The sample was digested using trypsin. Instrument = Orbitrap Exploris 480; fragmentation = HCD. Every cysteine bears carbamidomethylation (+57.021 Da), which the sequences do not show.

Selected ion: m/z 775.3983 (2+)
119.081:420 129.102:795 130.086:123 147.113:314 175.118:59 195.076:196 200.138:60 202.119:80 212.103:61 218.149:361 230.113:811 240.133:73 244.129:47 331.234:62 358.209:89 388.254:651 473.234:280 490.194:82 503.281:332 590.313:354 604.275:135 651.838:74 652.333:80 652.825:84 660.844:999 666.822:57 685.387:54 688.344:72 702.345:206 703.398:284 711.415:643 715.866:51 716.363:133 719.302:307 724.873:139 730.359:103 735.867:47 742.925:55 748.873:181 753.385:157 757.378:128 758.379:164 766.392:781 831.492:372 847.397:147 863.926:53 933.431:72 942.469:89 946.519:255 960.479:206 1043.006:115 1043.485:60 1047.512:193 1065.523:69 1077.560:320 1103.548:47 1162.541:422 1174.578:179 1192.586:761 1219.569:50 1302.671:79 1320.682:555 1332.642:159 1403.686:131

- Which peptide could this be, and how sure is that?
  * TQKDMDKLSN[Deamidated]GLAK [almost certain, 99%]

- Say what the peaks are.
  y1-H2O+	129.102
y1-NH3+	130.086
y1+	147.113
y2-H2O+	200.138
a2+	202.119
b2-H2O+	212.103
y2+	218.149
b2+	230.113
internal KD	244.129
y3+	331.234
b3+	358.209
y4+	388.254
b4+	473.234
internal KDMD	490.194
y5+	503.281
y6+	590.313
b5+	604.275
y12-H2O++	651.838
y12-NH3++	652.333
y12++	660.844
b12++	666.822
y7-H2O+	685.387
b13++	702.345
y7+	703.398
y13-H2O++	715.866
y13-NH3++	716.363
b6+	719.302
y13++	724.873
p-H2O++	766.392
y8+	831.492
b7+	847.397
b8-H2O+	942.469
y9+	946.519
b8+	960.479
b9+	1047.512
y10+	1077.560
b10+	1162.541
y11-H2O+	1174.578
y11+	1192.586
b11+	1219.569
y12-H2O+	1302.671
y12+	1320.682
b12+	1332.642
b13+	1403.686